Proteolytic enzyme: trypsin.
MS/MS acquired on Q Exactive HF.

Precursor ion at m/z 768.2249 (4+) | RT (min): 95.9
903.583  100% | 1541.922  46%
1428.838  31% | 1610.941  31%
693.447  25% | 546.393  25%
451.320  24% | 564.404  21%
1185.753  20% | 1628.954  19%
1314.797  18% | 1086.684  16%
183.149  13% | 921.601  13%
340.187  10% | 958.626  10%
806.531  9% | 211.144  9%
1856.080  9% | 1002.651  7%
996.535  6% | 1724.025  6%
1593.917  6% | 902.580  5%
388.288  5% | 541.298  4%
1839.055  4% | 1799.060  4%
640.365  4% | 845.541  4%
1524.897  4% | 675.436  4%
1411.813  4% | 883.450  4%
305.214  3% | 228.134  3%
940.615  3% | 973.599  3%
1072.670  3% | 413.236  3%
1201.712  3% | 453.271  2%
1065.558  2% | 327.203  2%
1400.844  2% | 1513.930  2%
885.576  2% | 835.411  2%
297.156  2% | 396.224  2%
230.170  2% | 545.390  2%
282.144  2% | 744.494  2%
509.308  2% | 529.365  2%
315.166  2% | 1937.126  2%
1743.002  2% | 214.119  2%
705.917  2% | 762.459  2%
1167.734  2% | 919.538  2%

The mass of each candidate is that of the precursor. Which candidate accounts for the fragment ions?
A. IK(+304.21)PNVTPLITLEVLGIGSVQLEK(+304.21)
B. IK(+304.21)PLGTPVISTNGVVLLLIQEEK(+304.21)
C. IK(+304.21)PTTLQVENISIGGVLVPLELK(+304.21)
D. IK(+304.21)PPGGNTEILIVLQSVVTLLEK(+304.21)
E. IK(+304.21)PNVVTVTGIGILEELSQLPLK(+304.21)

Pick C, IK(+304.21)PTTLQVENISIGGVLVPLELK(+304.21). Matches among the b and y ions: 4 for A, 2 for B, 18 for C, 4 for D and 3 for E.

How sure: 99%
Interpreted peaks:
| m/z | ion |
|---|---|
| 183.149 | int(PL-CO) |
| 211.144 | int(PL) |
| 214.119 | int(GGV) |
| 228.134 | int(QV) |
| 297.156 | int(NIS-H2O) |
| 305.214 | cleaved tag |
| 315.166 | int(NIS) |
| 327.203 | int(IGGV) |
| 340.187 | int(PLE) |
| 451.320 | y1 |
| 453.271 | int(PLEL) |
| 529.365 | b2-NH3 |
| 541.298 | int(PTTLQ) |
| 546.393 | b2 |
| 564.404 | y2 |
| 640.365 | int(PTTLQV) |
| 675.436 | y3-H2O |
| 693.447 | y3 |
| 705.917 | b10-H2O^2+ |
| 744.494 | b4 |
| 762.459 | b11-H2O^2+ |
| 806.531 | y4 |
| 845.541 | b5 |
| 885.576 | y5-H2O |
| 903.583 | y5 |
| 919.538 | b15-H2O^2+ |
| 940.615 | b6-H2O |
| 958.626 | b6 |
| 1002.651 | y6 |
| 1086.684 | b7 |
| 1167.734 | b8-H2O |
| 1185.753 | b8 |
| 1314.797 | b9 |
| 1400.844 | a10 |
| 1411.813 | b10-NH3 |
| 1428.838 | b10 |
| 1513.930 | a11 |
| 1524.897 | b11-NH3 |
| 1541.922 | b11 |
| 1610.941 | b12-H2O |
| 1628.954 | b12 |
| 1724.025 | b13-H2O |
| 1799.060 | b14 |
| 1839.055 | b15-NH3 |
| 1856.080 | b15 |
| 1937.126 | b16-H2O |